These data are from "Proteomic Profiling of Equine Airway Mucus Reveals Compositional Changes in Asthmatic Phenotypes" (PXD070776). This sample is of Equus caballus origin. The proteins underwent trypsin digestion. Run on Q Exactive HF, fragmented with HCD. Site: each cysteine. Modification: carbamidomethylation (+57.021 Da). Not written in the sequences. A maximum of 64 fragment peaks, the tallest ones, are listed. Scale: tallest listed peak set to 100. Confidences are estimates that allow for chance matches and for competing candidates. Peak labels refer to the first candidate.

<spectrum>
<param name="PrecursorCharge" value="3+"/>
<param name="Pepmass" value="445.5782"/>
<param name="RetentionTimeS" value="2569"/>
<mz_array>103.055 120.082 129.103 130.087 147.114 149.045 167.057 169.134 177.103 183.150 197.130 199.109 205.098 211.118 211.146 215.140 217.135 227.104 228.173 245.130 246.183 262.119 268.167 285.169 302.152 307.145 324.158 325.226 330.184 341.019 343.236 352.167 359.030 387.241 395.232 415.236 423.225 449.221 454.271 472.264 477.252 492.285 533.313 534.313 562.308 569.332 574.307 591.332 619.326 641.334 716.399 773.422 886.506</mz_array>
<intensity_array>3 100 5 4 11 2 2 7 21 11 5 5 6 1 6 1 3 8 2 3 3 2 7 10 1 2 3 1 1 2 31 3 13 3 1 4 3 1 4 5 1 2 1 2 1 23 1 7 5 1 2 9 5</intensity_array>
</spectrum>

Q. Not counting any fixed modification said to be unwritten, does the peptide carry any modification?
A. No modifications to list.

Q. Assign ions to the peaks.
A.
120.082	F immonium
343.236	y3+
569.332	y5+
177.103	a2+
183.150	int PL-CO
147.114	y1+
285.169	y5++
773.422	y7+
227.104	int PE
169.134	int PV-CO
268.167	int PLG
591.332	a6+
205.098	b2+
211.146	int PL
197.130	int PV
199.109	int PE-CO
886.506	y8+
619.326	b6+
129.103	y1-H2O+
130.087	y1-NH3+
454.271	y4-H2O+
415.236	int FPLG
246.183	y2+
423.225	int PEPV
352.167	b3+
217.135	int FP-CO
245.130	int FP
324.158	int PEP
492.285	y9++
534.313	a5+
228.173	y2-H2O+
716.399	y6+
325.226	y3-H2O+
562.308	b5+
449.221	b4+
302.152	int GFP
641.334	int PLGFPE

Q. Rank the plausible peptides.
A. GFFPLGFPEPVK
How sure: near certain, 99%